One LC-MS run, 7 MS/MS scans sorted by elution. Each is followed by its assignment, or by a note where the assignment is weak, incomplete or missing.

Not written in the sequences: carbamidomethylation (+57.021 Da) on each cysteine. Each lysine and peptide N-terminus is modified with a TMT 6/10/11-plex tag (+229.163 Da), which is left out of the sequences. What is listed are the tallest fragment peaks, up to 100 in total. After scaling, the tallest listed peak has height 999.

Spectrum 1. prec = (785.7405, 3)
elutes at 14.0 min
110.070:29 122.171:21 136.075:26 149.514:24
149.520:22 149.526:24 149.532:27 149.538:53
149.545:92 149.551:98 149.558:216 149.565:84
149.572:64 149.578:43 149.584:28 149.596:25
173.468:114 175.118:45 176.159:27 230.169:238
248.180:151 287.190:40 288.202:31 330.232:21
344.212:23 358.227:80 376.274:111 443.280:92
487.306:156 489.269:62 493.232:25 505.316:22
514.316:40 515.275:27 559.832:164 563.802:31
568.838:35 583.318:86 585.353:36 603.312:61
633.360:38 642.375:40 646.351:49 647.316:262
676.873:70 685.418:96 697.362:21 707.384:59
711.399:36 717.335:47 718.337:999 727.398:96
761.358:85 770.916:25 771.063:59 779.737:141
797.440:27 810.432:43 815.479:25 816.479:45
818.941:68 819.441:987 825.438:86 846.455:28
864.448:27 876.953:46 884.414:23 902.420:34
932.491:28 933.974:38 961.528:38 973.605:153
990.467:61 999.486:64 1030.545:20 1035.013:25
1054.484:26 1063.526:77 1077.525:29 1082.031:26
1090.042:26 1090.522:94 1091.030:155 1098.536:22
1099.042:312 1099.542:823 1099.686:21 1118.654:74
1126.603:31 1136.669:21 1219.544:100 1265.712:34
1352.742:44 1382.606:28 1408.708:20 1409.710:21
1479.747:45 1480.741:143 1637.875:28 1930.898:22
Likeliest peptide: GAMNDPSTSEYE[Dehydrated]KEK
Confidence in the match: uncertain
Runners-up: GAMNDPSTSEYEKE[Dehydrated]K [outside chance]
Taxon: Chaetomium thermophilum
Peak identities under the best match: 136.075 [Y immonium], 230.169 [cleaved tag], 287.190 [b1], 330.232 [a2], 358.227 [b2], 376.274 [y1], 487.306 [y4^2], 489.269 [b3], 505.316 [y2], 559.832 [y5-H2O^2], 568.838 [y5^2], 603.312 [b4], 633.360 [y6^2], 676.873 [y7^2], 718.337 [b5], 727.398 [y8^2], 770.916 [y9^2], 779.737 [precursor-H2O^3], 810.432 [y10-H2O^2], 819.441 [y10^2], 876.953 [y11^2], 884.414 [b7-H2O], 902.420 [b7], 933.974 [y12^2], 973.605 [y4], 990.467 [b14^2], 999.486 [y13^2], 1035.013 [y14^2], 1118.654 [y5-H2O], 1136.669 [y5], 1219.544 [b10], 1265.712 [y6], 1352.742 [y7], 1382.606 [b11], 1637.875 [y10]

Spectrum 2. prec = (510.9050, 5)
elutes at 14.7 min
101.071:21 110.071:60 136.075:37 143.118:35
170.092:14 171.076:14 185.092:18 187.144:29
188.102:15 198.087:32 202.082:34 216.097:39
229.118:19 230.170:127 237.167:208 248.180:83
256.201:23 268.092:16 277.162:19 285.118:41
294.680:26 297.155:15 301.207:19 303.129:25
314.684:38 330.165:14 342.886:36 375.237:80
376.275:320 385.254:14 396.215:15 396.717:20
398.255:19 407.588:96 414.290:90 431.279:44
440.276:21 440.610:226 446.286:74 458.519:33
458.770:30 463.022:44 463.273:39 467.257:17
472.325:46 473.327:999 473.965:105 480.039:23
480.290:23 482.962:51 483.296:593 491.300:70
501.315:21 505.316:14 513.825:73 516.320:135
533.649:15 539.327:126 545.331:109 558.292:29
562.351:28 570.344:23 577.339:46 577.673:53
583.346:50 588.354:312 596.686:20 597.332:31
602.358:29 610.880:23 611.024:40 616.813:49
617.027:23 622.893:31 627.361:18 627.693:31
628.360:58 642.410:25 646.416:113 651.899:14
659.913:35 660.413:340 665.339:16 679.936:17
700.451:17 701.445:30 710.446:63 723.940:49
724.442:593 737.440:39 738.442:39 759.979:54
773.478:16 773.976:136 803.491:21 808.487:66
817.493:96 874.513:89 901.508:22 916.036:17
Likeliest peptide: KGRPEPPVQVSNTIDPK selected as M+1
Confidence in the match: secure
Bond coverage: 12 of 16
Taxon: Chaetomium thermophilum
Residues the ladder does not order: K1-E5
Peak identities: 101.071 [Q immonium], 188.102 [NT-CO internal], 198.087 [NT-H2O internal], 202.082 [SN internal], 216.097 [NT internal], 229.118 [ID internal], 230.170 [cleaved tag], 237.167 [y2^2], 285.118 [SNT-H2O internal], 294.680 [y3^2], 303.129 [SNT internal], 330.165 [TID internal], 342.886 [b5^3], 375.237 [b6^3], 376.275 [y1], 407.588 [b7^3], 440.610 [b8^3], 458.770 [y6^2], 473.327 [y2], 483.296 [b9^3], 505.316 [b5-NH3^2], 513.825 [b5^2], 516.320 [b10^3], 545.331 [b11^3], 562.351 [b6^2], 570.344 [y3-H2O], 583.346 [b12^3], 588.354 [y3], 610.880 [b7^2], 617.027 [b13^3], 651.899 [b8-NH3^2], 660.413 [b8^2], 701.445 [y4], 724.442 [b9^2], 773.976 [b10^2], 808.487 [b11-H2O^2], 817.493 [b11^2], 874.513 [b12^2], 916.036 [b13-H2O^2]

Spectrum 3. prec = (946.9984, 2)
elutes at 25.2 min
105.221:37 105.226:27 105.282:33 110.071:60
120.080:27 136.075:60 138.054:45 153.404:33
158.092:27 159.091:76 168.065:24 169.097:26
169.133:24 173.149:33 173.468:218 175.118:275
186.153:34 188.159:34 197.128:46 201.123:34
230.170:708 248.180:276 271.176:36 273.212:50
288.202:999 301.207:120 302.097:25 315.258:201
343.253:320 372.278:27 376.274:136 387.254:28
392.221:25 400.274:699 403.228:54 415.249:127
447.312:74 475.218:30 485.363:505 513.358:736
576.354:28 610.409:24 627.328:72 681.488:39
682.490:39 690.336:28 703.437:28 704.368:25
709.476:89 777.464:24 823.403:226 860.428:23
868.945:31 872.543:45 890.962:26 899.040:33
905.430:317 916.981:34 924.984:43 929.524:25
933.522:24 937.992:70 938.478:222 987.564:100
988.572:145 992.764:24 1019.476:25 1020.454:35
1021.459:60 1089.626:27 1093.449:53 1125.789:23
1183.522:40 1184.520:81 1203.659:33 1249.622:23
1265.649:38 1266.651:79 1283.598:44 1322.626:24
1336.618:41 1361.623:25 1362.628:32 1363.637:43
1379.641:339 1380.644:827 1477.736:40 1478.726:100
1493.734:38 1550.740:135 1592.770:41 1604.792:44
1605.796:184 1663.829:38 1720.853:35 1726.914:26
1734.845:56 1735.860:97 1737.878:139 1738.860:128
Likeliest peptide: LGIPVYDTNTGEDIR selected as M+1
Confidence in the match: secure
Bond coverage: 11 of 14
Taxon: Chaetomium thermophilum
Residues the ladder does not order: T8-N9, T10-E12
Peak identities: 136.075 [Y immonium], 158.092 [y1-NH3], 169.133 [PV-CO internal], 175.118 [y1], 197.128 [PV internal], 230.170 [cleaved tag], 271.176 [y2-NH3], 288.202 [y2], 302.097 [GED internal], 315.258 [a1], 343.253 [b1], 372.278 [a2], 400.274 [b2], 403.228 [y3], 475.218 [PVYD internal], 485.363 [a3], 513.358 [b3], 610.409 [b4], 681.488 [a5], 682.490 [a5 13C], 690.336 [y6], 709.476 [b5], 872.543 [b6], 905.430 [y8], 937.992 [precursor-NH3^2], 987.564 [b7], 988.572 [b7 13C], 1020.454 [y9], 1021.459 [y9 13C], 1183.522 [y10], 1184.520 [y10 13C], 1361.623 [y12-H2O], 1362.628 [y12-H2O 13C], 1363.637 [y12-H2O 13C2], 1379.641 [y12], 1380.644 [y12 13C], 1604.792 [b13], 1605.796 [b13 13C]

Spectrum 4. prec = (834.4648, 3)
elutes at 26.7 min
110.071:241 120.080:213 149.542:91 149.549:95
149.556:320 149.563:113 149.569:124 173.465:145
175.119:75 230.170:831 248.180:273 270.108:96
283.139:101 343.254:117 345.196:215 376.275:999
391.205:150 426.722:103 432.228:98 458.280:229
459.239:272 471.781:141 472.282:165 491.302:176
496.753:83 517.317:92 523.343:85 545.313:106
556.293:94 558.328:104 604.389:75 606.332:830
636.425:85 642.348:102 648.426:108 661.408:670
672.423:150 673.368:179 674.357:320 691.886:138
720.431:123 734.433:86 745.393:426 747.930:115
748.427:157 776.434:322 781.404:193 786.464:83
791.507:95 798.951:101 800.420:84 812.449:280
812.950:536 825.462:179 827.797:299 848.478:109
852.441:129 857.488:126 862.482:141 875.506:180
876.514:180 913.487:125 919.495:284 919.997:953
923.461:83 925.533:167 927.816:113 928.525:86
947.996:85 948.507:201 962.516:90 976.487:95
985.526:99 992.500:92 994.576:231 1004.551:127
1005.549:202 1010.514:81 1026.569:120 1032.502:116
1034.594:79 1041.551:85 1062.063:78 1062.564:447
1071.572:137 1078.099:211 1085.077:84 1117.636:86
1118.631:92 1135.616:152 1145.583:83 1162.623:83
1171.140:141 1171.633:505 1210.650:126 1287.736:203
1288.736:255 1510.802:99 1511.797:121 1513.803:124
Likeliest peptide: DSIQLRPGDAVLEVDGLDK selected as M+3
Confidence in the match: secure
Bond coverage: 15 of 18
Taxon: Chaetomium thermophilum
Residues the ladder does not order: P7-D9, A10-V11
Peak identities: 230.170 [cleaved tag], 270.108 [PGD internal], 345.196 [b1], 376.275 [y1], 432.228 [b2], 471.781 [b6^2], 472.282 [b6^2 13C], 491.302 [y2], 517.317 [a3], 545.313 [b3], 604.389 [y3], 606.332 [b9^2], 661.408 [y4], 673.368 [b4], 747.930 [b12^2], 748.427 [b12^2 13C], 776.434 [y5], 786.464 [b5], 812.449 [b13^2], 812.950 [b13^2 13C], 827.797 [precursor-NH3^3], 857.488 [y6-H2O], 875.506 [y6], 876.514 [y6 13C], 919.495 [b15^2], 919.997 [b15^2 13C], 925.533 [b6-NH3], 947.996 [b16^2], 1004.551 [y7], 1005.549 [y7 13C], 1062.063 [b18^2], 1062.564 [b18^2 13C], 1117.636 [y8], 1118.631 [y8 13C], 1287.736 [y10], 1288.736 [y10 13C]

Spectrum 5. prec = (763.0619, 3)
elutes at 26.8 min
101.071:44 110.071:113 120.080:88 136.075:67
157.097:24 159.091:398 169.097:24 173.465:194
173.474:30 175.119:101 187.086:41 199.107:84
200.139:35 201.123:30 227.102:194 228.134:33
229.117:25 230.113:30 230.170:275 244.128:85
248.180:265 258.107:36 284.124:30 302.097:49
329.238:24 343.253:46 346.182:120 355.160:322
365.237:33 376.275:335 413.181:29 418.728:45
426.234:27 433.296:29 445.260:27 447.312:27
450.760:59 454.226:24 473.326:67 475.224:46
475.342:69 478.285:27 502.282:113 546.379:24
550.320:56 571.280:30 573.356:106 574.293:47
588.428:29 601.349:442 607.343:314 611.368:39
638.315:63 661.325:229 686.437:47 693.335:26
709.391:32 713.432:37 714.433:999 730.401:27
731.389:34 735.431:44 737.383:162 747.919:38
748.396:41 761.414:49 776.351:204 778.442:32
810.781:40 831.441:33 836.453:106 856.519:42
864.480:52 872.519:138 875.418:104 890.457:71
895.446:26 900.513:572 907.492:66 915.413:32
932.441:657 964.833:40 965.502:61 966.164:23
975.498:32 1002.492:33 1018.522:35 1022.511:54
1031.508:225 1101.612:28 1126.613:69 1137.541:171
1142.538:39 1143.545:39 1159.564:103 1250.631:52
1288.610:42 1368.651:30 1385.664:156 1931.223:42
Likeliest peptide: SQGVLWPEQVGVDSVEGNR selected as M+2
Confidence in the match: secure
Bond coverage: 16 of 18
Taxon: Chaetomium thermophilum
Residues the ladder does not order: S1-Q2, G17-N18
Peak identities: 101.071 [Q immonium], 157.097 [GV internal], 159.091 [W immonium], 175.119 [y1], 199.107 [PE-CO internal], 200.139 [QV-CO internal], 201.123 [VE-CO internal], 227.102 [PE internal], 228.134 [QV internal], 229.117 [VE internal], 230.113 [EQ-CO internal], 230.170 [cleaved tag], 258.107 [EQ internal], 346.182 [y3], 355.160 [PEQ internal], 413.181 [WPE internal], 445.260 [b2], 454.226 [PEQV internal], 475.224 [y4], 502.282 [b3], 571.280 [y11-H2O^2], 573.356 [a4], 574.293 [y5], 601.349 [b4], 661.325 [y6], 686.437 [a5], 693.335 [y13^2], 714.433 [b5], 776.351 [y7], 872.519 [a6], 875.418 [y8], 900.513 [b6], 915.413 [y9-NH3], 932.441 [y9], 1031.508 [y10], 1126.613 [b8], 1142.538 [y11-NH3], 1143.545 [y11-NH3 13C], 1159.564 [y11], 1288.610 [y12], 1385.664 [y13]

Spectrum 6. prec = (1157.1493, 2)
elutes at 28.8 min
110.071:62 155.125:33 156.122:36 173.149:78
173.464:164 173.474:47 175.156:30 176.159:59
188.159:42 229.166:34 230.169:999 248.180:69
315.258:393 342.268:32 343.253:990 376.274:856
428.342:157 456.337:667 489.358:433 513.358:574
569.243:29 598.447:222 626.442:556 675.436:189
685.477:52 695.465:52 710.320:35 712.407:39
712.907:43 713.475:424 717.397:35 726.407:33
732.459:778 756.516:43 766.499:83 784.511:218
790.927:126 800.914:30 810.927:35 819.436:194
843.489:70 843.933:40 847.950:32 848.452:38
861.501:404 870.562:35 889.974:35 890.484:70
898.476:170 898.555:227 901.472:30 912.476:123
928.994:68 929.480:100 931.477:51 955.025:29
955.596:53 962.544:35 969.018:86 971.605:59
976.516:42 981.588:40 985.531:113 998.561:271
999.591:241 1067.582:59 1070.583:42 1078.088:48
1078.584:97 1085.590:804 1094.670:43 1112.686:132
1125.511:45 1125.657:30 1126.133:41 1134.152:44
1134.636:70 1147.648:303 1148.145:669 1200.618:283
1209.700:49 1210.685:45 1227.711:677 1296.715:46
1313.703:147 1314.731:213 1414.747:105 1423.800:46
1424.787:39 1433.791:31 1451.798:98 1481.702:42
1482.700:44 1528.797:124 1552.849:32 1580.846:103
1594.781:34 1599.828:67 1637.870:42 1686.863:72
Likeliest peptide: LIGLSANTLDSHEGWIK selected as M+1
Confidence in the match: secure
Bond coverage: 16 of 16
Taxon: Chaetomium thermophilum
Residues the ladder does not order: none
Peak identities: 110.071 [H immonium], 230.169 [cleaved tag], 315.258 [a1], 343.253 [b1], 376.274 [y1], 428.342 [a2], 456.337 [b2], 489.358 [y2], 513.358 [b3], 598.447 [a4], 626.442 [b4], 675.436 [y3], 685.477 [a5], 695.465 [b5-H2O], 713.475 [b5], 717.397 [b12-H2O^2], 726.407 [b12^2], 732.459 [y4], 756.516 [a6], 766.499 [b6-H2O], 784.511 [b6], 790.927 [b13^2], 810.927 [b14-NH3^2], 819.436 [b14^2], 843.489 [y5-H2O], 843.933 [y13^2], 861.501 [y5], 870.562 [a7], 898.555 [b7], 912.476 [b15^2], 928.994 [y15^2], 969.018 [b16^2], 976.516 [y16-H2O^2], 981.588 [b8-H2O], 985.531 [y16^2], 998.561 [y6], 1067.582 [y7-H2O], 1085.590 [y7], 1094.670 [b9-H2O], 1112.686 [b9], 1147.648 [precursor-H2O^2], 1148.145 [precursor-NH3^2], 1200.618 [y8], 1209.700 [b10-H2O], 1210.685 [b10-NH3], 1227.711 [b10], 1313.703 [y9], 1414.747 [y10], 1423.800 [a12], 1433.791 [b12-H2O], 1451.798 [b12], 1528.797 [y11], 1552.849 [a13], 1580.846 [b13], 1599.828 [y12], 1637.870 [b14], 1686.863 [y13]

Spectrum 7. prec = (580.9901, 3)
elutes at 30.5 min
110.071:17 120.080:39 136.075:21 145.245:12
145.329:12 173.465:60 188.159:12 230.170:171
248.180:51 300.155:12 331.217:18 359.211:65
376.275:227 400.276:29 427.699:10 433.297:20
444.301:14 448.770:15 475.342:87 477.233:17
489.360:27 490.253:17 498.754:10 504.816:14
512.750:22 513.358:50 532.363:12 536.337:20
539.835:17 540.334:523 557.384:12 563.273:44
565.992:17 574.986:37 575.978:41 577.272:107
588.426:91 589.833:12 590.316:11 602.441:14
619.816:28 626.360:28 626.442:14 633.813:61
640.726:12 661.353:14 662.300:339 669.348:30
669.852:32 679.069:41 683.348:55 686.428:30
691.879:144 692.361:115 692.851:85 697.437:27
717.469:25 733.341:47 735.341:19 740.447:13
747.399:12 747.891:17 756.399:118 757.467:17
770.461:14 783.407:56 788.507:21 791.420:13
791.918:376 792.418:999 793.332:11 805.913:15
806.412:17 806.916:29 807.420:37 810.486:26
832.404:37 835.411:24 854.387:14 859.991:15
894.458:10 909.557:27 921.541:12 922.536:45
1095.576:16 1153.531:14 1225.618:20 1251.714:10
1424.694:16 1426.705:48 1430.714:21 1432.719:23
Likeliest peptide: EMGDAVVAELVK + a sodium ion in place of a proton (+21.982 Da) (site open)
Confidence in the match: probable
Taxon: Chaetomium thermophilum
Peak identities: 230.170 [cleaved tag], 331.217 [a1], 359.211 [b1], 376.275 [y1], 475.342 [y2], 490.253 [b2], 504.816 [y7^2], 540.334 [y8^2], 574.986 [precursor-H2O^3], 588.426 [y3], 626.360 [y10^2], 662.300 [b4], 691.879 [y11^2], 733.341 [b5], 810.486 [y5], 832.404 [b6], 909.557 [y6], 1153.531 [b9], 1251.714 [y10]

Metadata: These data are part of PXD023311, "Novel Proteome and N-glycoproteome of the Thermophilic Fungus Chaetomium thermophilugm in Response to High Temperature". The sample was obtained from Thermochaetoides thermophila. Sample details: strain: CGMCC 3.17990; material: mycelium; medium: CCM medium; time: 3 days growth; temperature: 30, 50 and 55 °C mixed in one TMT set; fraction: 12. Enzyme: trypsin. Run on Q Exactive Plus, fragmented with HCD.